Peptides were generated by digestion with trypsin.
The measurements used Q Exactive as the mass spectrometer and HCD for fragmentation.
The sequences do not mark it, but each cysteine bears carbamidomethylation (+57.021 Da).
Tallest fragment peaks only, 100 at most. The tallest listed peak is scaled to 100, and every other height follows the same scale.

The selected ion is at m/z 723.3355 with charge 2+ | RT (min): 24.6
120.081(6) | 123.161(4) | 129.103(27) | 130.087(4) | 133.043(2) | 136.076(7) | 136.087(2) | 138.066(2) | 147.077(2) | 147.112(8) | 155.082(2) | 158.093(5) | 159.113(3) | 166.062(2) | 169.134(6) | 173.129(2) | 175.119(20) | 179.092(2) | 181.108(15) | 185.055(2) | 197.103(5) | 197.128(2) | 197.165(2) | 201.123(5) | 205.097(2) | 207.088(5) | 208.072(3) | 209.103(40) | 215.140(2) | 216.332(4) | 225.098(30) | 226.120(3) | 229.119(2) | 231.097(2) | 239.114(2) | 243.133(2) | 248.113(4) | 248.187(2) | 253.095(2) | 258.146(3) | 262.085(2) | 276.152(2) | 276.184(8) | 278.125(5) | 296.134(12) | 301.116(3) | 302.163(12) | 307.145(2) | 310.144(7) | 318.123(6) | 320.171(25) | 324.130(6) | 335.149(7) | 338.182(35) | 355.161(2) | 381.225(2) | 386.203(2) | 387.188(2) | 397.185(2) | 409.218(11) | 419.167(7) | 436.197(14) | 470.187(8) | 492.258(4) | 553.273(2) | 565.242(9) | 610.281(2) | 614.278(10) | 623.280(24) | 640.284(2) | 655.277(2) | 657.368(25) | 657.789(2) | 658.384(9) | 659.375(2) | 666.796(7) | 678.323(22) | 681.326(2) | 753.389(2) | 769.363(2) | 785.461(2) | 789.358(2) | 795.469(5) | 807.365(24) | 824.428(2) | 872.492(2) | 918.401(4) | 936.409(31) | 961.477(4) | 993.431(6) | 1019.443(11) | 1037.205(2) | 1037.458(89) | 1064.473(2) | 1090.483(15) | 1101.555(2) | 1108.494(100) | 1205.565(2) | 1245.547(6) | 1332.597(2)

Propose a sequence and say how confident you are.
ISHATEELETCR - 99%

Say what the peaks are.
Imm-C(cam) (133.043), y1-NH3 (158.093), a2 (173.129), y1 (175.119), int. HA-CO (181.108), int. SH-CO (197.103), b2 (201.123), int. SH-H2O (207.088), int. HA (209.103), int. EL-CO (215.140), int. SH (225.098), int. TE (231.097), int. EL (243.133), int. TC (262.085), int. SHA-H2O (278.125), int. SHA (296.134), y2-NH3 (318.123), b3-H2O (320.171), y2 (335.149), b3 (338.182), a4 (381.225), int. SHAT (397.185), b4 (409.218), y3-NH3 (419.167), y3 (436.197), b5-H2O (492.258), y4 (565.242), y10-H2O^2 (614.278), y10^2 (623.280), y11-H2O^2 (657.789), y11^2 (666.796), y5 (678.323), y6-H2O (789.358), y6 (807.365), y7-H2O (918.401), y7 (936.409), y8-H2O (1019.443), y8 (1037.458), y9-H2O (1090.483), y9 (1108.494), y10 (1245.547)

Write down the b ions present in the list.
b2, b3 and b4.